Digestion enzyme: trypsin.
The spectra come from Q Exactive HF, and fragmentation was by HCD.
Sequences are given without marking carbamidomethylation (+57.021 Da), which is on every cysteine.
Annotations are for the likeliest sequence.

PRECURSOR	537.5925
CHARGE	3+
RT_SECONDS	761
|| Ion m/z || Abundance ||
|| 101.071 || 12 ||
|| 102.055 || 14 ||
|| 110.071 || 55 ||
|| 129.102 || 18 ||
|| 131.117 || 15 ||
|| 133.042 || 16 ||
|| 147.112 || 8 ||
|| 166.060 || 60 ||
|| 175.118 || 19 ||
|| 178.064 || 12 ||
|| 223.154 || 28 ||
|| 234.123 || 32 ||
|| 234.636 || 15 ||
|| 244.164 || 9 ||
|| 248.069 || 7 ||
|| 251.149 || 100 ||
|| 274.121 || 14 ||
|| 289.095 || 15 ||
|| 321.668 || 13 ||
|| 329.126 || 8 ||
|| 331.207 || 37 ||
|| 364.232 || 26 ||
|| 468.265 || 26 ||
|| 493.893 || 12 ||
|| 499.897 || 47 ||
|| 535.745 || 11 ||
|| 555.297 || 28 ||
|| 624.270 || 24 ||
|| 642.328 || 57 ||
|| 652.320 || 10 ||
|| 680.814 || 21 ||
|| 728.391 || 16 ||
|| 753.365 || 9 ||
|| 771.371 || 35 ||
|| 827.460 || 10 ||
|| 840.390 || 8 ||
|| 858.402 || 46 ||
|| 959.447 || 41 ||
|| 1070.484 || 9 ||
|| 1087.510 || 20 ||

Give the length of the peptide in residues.
The peptide is 14 residues long.

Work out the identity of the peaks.
175.12 [y1 +R] | 331.21 [y3 +GV] | 468.27 [y4 +H] | 234.64 [y4^2+] | 555.30 [y5 +S] | 642.33 [y6 +S] | 321.67 [y6^2+] | 771.37 [y7 +E] | 858.40 [y8 +S] | 959.45 [y9 +T] | 1087.51 [y10 +Q] | 624.27 [y11^2+ +C] | 680.81 [y12^2+ +L] | 499.90 [y13^3+ +H] | 251.15 [b2 +IH] | 364.23 [b3 +L] | 652.32 [b5 +CQ] | 753.37 [b6 +T] | 840.39 [b7 +S] | 1070.48 [y10-NH3] | 535.75 [y10-NH3^2+] | 223.15 [a2] | 274.12 [internal LC] | 289.10 [internal CQ] | 101.07 [imm Q] | 102.06 [imm E] | 110.07 [imm H] | 133.04 [imm C(cam)]

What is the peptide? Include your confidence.
1. IHLCQTSESSHGVR [0.99]